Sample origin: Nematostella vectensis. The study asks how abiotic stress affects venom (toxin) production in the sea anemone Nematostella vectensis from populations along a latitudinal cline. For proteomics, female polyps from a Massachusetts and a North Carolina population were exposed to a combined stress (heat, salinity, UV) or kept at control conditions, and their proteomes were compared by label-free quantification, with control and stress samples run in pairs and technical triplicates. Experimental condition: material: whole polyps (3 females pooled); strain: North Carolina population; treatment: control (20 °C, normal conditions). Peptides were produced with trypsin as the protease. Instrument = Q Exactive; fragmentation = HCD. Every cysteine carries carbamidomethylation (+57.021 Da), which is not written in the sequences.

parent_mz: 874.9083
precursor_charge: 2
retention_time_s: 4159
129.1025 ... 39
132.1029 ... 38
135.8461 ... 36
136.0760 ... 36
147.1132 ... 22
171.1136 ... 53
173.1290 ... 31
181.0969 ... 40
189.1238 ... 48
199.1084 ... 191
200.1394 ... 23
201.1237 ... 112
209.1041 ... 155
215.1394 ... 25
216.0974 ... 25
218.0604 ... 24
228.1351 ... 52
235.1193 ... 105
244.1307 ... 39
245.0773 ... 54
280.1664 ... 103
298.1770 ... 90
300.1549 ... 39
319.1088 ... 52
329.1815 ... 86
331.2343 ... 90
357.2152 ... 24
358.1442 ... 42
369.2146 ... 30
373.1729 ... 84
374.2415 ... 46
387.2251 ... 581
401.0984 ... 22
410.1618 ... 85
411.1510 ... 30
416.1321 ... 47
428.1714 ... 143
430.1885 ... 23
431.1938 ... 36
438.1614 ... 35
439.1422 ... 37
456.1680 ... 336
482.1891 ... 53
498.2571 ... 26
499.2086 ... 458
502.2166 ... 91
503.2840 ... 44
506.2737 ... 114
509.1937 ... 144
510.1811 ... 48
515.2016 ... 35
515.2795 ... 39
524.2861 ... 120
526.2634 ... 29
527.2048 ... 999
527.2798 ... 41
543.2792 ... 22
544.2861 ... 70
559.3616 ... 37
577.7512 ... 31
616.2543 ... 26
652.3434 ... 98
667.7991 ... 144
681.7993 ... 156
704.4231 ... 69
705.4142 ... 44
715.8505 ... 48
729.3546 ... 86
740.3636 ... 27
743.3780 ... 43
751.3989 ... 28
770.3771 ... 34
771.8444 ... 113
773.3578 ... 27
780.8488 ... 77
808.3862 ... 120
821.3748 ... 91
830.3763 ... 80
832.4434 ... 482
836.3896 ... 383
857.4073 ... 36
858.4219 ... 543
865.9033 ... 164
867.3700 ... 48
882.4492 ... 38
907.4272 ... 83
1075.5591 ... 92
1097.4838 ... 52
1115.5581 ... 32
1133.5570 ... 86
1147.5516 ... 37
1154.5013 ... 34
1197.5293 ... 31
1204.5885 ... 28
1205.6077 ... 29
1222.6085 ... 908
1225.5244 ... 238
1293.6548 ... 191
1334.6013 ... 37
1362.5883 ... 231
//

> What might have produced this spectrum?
{"CGTHAPGWMVGAHPTVA": "very strong"}

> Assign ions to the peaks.
171.1136 is y_2-18 | 173.1290 is TV-28 internal | 181.0969 is PT-18 internal | 189.1238 is y_2 | 199.1084 is PT internal | 201.1237 is TV internal | 209.1041 is HA internal | 218.0604 is b_2 | 228.1351 is VGA internal | 235.1193 is HP internal | 280.1664 is PTV-18 internal | 298.1770 is PTV internal | 319.1088 is b_3 | 369.2146 is y_4-18 | 387.2251 is y_4 | 428.1714 is a_4 | 438.1614 is b_4-18 | 456.1680 is b_4 | 499.2086 is a_5 | 506.2737 is y_5-18 | 509.1937 is b_5-18 | 524.2861 is y_5 | 527.2048 is b_5 | 577.7512 is b_11^2 | 652.3434 is y_7 | 681.7993 is b_13^2 | 715.8505 is y_14^2 | 771.8444 is b_15-18^2 | 780.8488 is b_15^2 | 821.3748 is b_16-18^2 | 830.3763 is b_16^2 | 865.9033 is p-18^2 | 867.3700 is b_8 | 882.4492 is y_9 | 1097.4838 is b_10 | 1154.5013 is b_11 | 1197.5293 is a_12 | 1204.5885 is y_12-18 | 1222.6085 is y_12 | 1225.5244 is b_12 | 1293.6548 is y_13 | 1334.6013 is a_13 | 1362.5883 is b_13

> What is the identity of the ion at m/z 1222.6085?
Ion: y_12. m/z: 1222.6085. Corresponds to the last 12 residues (PGWMVGAHPTVA), charge 1+.